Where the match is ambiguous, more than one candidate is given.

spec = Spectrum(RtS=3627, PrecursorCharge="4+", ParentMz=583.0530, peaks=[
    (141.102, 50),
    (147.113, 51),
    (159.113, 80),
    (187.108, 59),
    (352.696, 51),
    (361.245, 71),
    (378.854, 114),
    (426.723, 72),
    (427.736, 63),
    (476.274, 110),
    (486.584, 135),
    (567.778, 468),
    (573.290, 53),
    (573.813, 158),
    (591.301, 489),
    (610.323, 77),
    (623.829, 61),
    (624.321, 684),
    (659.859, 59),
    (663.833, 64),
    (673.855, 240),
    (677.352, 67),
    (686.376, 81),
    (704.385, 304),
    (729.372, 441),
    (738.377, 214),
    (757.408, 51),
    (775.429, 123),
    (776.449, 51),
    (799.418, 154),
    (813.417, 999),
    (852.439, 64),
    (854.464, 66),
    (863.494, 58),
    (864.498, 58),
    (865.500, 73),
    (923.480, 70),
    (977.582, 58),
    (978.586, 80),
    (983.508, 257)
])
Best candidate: LWNSQHRPDLVE[-18.0106]PALDDTLK
Estimated confidence: 0.40
Measured neutral mass: 2328.183 Da
Explained peaks: 147.113 y(1); 352.696 y(6)++; 361.245 y(3); 378.854 b(9)+++; 427.736 y(8)-H2O++; 476.274 y(4); 486.584 b(12)+++; 567.778 b(9)++; 573.290 y(5)-H2O; 591.301 y(5); 610.323 y(16)+++; 624.321 b(10)++; 673.855 b(11)++; 677.352 y(18)+++; 686.376 y(6)-H2O; 704.385 y(6); 729.372 b(12)++; 757.408 y(7)-H2O; 775.429 y(7); 813.417 b(14)++; 854.464 y(8)-H2O; 983.508 y(9)

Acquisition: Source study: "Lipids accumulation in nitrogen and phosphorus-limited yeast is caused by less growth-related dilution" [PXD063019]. Organisms in this study: Yarrowia lipolytica and Rhodotorula toruloides. Experimental condition: strain: IFO0880; material: cells; method: label-free data-dependent acquisition, Orbitrap Fusion Lumos. Peptides were produced with trypsin as the protease. Fragmented using HCD.